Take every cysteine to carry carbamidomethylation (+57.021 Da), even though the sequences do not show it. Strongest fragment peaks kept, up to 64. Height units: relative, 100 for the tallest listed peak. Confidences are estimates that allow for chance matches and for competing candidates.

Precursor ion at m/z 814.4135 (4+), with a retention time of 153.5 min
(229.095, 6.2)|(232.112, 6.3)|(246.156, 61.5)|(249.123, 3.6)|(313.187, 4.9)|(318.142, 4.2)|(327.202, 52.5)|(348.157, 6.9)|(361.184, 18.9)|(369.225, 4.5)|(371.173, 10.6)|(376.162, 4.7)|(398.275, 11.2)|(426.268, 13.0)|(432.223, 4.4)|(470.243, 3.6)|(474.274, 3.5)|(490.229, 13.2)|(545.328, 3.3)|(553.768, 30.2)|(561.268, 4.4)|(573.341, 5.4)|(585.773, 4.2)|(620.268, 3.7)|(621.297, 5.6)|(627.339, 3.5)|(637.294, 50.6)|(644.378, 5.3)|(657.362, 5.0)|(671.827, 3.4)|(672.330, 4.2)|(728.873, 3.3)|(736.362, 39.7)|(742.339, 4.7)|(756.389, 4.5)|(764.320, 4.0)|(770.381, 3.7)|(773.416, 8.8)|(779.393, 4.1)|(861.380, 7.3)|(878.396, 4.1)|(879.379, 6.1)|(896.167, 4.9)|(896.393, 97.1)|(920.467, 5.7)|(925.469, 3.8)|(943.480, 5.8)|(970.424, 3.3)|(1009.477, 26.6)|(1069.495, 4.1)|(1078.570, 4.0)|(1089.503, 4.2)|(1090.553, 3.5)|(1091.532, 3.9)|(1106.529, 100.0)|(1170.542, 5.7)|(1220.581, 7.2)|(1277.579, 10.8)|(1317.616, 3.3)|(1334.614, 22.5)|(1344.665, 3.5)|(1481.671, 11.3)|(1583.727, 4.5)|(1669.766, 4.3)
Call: AVVPMPPGIDFDVAAAFTLTYGTSHHAVVDR (tentative, 60%)
Precursor neutral mass: 3253.625 Da
Explained peaks: y8 (920.467), y11²⁺ (621.297), y12²⁺ (671.827), y14-NH3²⁺ (770.381), y12²⁺ isotope (672.330)
Likely interfering peptide: IVNVFAESTFGGNPLCVFEDAR (3+, m/z 814.73): y2 (246.156), b3 (327.202), y3 (361.184), b4 (426.268), y4 (490.229), b5 (573.341), y5 (637.294), b6 (644.378), y6 (736.362), b7 (773.416), y7 (896.393), y8 (1009.477), y9 (1106.529), y10 (1220.581), y12 (1334.614), y15 (1669.766)

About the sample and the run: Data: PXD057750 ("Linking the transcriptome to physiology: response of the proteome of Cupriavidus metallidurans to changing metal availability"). The analysed material came from Cupriavidus metallidurans CH34. Cupriavidus metallidurans CH34 and its plasmid-free derivative AE104 were challenged with a toxic metal mix or starved of metals with EDTA and compared with untreated controls. Label-free bottom-up proteomics measured the proteome changes after 3 hours (1.5 cell duplications), in soluble and membrane fractions. The sample: medium: Tris-buffered mineral salt medium with sodium gluconate. Proteins were digested with trypsin. The instrument was Orbitrap Exploris 480, and the fragmentation method was HCD.